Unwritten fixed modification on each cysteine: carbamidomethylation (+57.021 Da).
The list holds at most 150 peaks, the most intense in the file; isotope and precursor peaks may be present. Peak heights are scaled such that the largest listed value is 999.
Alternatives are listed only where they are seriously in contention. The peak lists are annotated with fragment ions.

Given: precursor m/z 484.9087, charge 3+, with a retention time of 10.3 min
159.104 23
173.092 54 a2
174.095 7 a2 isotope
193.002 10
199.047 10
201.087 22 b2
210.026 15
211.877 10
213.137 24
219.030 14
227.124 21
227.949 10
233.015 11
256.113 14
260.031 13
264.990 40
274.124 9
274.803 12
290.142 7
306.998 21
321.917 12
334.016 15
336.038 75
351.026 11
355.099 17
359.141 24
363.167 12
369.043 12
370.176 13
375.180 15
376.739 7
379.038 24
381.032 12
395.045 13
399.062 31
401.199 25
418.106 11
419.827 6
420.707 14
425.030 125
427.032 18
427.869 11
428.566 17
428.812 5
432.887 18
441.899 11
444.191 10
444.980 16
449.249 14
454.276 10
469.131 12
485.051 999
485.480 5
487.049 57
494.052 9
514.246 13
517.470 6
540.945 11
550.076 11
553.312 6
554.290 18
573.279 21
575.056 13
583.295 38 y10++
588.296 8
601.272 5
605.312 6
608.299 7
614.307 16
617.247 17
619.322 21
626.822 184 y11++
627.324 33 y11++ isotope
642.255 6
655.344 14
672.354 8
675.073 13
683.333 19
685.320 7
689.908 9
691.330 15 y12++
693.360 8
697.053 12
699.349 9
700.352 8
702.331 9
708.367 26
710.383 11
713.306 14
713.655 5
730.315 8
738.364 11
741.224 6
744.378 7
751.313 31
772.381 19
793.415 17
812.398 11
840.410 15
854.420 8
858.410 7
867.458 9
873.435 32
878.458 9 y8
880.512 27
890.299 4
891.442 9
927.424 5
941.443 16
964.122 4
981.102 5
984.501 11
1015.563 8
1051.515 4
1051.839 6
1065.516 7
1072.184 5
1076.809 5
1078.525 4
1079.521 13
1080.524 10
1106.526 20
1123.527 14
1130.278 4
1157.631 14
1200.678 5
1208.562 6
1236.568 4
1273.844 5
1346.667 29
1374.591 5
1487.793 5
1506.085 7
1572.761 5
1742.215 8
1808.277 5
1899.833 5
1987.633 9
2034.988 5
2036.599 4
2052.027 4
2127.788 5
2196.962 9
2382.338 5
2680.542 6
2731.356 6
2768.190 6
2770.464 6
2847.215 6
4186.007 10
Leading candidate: AESMRPEVASTFK (prob. 90%)
Mass error: -2.5 ppm | Explained intensity: 11% | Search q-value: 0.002 | Species: Halobacterium salinarum | Order not fixed by the main ion series: M4-R5, P6-K13

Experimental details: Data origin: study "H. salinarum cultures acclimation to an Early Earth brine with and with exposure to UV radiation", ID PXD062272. Species: Halobacterium salinarum NRC-1. The study tests whether acclimation of Halobacterium salinarum to Early Earth and Mars analogue brines changes cell envelope composition and affects how well envelope proteins survive UV irradiation in brine. Cell envelope extracts from control and brine-acclimated cultures were incubated in a chaotropic brine (E2), with or without UV exposure, and their proteins were profiled by LC-MS/MS. The peptides result from digestion with trypsin. The mass spectrometer used for acquisition was maXis.